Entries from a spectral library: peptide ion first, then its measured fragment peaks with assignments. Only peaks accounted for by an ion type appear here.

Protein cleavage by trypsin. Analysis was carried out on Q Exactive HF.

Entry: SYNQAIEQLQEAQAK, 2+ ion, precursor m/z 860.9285
129.102 , 100 [y1-H2O]; 130.087 , 17 [y1-NH3]; 136.076 , 67 [imm Y];
147.113 , 23 [y1]; 218.150 , 27 [y2]; 223.108 , 100 [a2];
251.103 , 31 [b2]; 311.135 , 19 [int. QEA-H2O]; 314.146 , 38 [int. NQA];
329.146 , 22 [int. QEA]; 329.186 , 18 [y3-NH3]; 417.246 , 45 [y4];
442.233 , 16 [int. QAIE]; 493.206 , 18 [b4]; 546.287 , 30 [y5];
547.213 , 19 [b5-NH3]; 564.243 , 19 [b5]; 674.348 , 27 [y6];
787.431 , 26 [y7]; 898.457 , 17 [y8-NH3]; 1044.527 , 45 [y9];
1157.609 , 25 [y10]
ID confidence: high, 99%

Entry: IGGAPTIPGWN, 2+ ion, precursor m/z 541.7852
133.061 , 26 [y1]; 143.118 , 10 [a2]; 159.091 , 100 [imm W];
171.113 , 17 [b2]; 228.132 , 14 [b3]; 271.175 , 22 [a4];
294.181 , 14 [int. PTI-H2O]; 299.172 , 16 [b4]; 302.112 , 24 [y2-NH3];
312.192 , 10 [int. PTI]; 319.139 , 17 [y2]; 341.161 , 42 [int. PGW];
456.186 , 18 [y4-NH3]; 473.214 , 36 [y4]; 479.257 , 15 [b6-H2O]
ID confidence: high, 99%